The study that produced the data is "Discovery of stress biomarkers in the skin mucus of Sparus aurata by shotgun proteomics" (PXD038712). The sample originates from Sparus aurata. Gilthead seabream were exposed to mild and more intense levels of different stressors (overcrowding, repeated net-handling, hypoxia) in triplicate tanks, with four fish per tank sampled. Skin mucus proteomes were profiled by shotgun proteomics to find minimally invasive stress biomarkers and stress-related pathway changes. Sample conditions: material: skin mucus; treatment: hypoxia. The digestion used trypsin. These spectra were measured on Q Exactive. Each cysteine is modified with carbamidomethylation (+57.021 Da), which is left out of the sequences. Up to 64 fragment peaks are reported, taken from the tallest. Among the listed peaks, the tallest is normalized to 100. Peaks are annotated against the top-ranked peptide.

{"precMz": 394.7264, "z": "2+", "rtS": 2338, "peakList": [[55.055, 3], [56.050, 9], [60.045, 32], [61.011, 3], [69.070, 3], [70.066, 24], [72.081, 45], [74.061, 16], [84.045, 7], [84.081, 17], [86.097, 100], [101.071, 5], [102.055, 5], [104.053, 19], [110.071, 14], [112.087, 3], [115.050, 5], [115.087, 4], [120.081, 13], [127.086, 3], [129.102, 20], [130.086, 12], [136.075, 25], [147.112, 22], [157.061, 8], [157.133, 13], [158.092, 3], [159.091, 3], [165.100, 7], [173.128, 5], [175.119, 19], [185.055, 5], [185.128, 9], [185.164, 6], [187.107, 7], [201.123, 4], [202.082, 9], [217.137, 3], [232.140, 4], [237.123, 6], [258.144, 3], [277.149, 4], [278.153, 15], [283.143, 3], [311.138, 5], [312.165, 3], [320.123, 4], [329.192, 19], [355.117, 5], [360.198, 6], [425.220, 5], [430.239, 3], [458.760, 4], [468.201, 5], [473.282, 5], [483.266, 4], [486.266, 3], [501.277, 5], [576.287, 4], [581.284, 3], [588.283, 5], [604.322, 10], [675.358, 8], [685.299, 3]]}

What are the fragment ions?
immonium Q-NH3 at 84.05 | immonium L/I at 86.10 | immonium Q at 101.07 | immonium M at 104.05 | immonium R-NH3 at 112.09 | a2+ at 157.13 | y1-NH3+ at 158.09 | y1+ at 175.12 | b2+ at 185.13 | y3+ at 360.20 | y4+ at 473.28 | y5+ at 604.32 | y6+ at 675.36

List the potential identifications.
IAMLGQR (prob. 0.99)

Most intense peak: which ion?
That peak, m/z 86.097, is immonium L/I: the immonium ion of leucine or isoleucine.